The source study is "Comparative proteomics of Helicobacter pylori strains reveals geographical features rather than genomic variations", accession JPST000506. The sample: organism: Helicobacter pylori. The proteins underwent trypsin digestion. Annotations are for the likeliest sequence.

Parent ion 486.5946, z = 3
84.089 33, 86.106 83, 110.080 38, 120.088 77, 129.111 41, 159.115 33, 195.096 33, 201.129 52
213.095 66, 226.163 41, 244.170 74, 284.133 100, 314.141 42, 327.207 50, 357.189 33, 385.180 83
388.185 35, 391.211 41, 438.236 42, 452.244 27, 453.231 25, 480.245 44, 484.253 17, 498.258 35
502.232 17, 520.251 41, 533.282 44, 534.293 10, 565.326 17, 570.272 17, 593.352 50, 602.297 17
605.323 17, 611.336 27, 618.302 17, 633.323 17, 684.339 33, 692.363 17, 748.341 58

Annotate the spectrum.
{"244.170": "y2 +PK", "391.211": "y3 +M[+15.9949]", "520.251": "y4 +E", "633.323": "y5 +I", "748.341": "y6 +D", "314.141": "b3 +TPD", "385.180": "b4 +A", "498.258": "b5 +I", "611.336": "b6 +L", "226.163": "y2-H2O", "327.207": "y3-CH4SO", "502.232": "y4-H2O", "480.245": "b5-H2O", "593.352": "b6-H2O", "284.133": "PDA internal"}

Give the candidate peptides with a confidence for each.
{"TPDAILVDIEM[+15.9949]PK": "99%"}

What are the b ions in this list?
b3, b4, b5 and b6.

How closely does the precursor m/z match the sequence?
The calculated value is m/z 486.5901, and the resulting error is +9.3 ppm.